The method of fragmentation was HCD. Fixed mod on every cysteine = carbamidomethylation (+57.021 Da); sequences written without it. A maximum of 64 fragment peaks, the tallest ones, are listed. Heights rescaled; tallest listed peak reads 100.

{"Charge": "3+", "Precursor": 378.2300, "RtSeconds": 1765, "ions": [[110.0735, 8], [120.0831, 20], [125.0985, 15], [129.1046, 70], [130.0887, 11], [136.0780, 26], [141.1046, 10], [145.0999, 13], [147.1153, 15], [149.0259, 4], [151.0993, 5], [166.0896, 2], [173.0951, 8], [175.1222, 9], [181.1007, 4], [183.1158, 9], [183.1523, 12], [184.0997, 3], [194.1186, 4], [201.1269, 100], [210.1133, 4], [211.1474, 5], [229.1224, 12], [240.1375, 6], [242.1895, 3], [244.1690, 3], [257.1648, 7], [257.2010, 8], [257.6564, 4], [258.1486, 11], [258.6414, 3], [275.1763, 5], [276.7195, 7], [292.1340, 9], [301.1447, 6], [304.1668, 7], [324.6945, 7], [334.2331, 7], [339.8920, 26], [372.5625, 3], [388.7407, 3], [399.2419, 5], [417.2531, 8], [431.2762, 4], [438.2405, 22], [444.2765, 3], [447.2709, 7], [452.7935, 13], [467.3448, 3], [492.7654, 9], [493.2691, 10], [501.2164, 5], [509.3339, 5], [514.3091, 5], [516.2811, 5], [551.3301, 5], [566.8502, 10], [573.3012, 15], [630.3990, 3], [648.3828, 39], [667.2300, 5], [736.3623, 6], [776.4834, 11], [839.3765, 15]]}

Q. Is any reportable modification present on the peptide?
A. No modifications to list.

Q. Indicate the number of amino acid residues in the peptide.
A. It has 9 residues.

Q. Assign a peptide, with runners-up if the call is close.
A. DLKKPIYQK
Probability correct: 99%
Alternatives: n/a

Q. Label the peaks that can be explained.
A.
mz,ion
129.1046,y1-H2O
130.0887,y1-NH3
136.0780,Imm-Y
147.1153,y1
201.1269,a2
229.1224,b2
257.1648,y2-H2O
258.1486,y2-NH3
275.1763,y2
324.6945,y5++
339.8920,y8+++
372.5625,p-NH3+++
388.7407,y6++
438.2405,y3
444.2765,y7-NH3++
452.7935,y7++
467.3448,internal LKKP
509.3339,y8++
551.3301,y4
566.8502,p++
648.3828,y5
776.4834,y6